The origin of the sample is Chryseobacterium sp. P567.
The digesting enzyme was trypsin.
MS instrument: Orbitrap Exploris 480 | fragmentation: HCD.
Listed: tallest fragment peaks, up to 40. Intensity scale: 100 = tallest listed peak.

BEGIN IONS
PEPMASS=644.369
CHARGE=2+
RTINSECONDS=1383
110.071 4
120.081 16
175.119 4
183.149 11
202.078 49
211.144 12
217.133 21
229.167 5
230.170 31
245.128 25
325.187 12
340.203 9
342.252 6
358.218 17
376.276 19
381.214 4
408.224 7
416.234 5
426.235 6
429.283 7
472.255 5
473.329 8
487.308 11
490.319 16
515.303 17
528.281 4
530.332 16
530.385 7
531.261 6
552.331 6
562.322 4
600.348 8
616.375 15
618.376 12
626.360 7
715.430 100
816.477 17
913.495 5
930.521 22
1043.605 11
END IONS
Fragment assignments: 376.276 -> y_1 | 490.319 -> y_2 | 618.376 -> y_3 | 715.430 -> y_4 | 816.477 -> y_5 | 930.521 -> y_6 | 1043.605 -> y_7 | 245.128 -> b_2 | 472.255 -> b_4 | 913.495 -> y_6-NH3 | 562.322 -> y_8-NH3^2 | 340.203 -> b_3-H2O | 217.133 -> a_2 | 183.149 -> int(PL-CO) | 211.144 -> int(PL) | 325.187 -> int(PLN) | 426.235 -> int(PLNT) | 120.081 -> Imm-F | 230.170 -> whole tag
First choice: FPLNTPQNK[+229.1629] (very high, 99%)
Mods: a TMT 6/10/11-plex tag on K9
Molecular formula: C56[13C]4H95N14[15N]O16
Theoretical neutral mass: 1286.7186 Da
Share of listed intensity explained: 62%
Neutral mass: 1286.723 Da
Order not fixed by the main ion series: F1-P2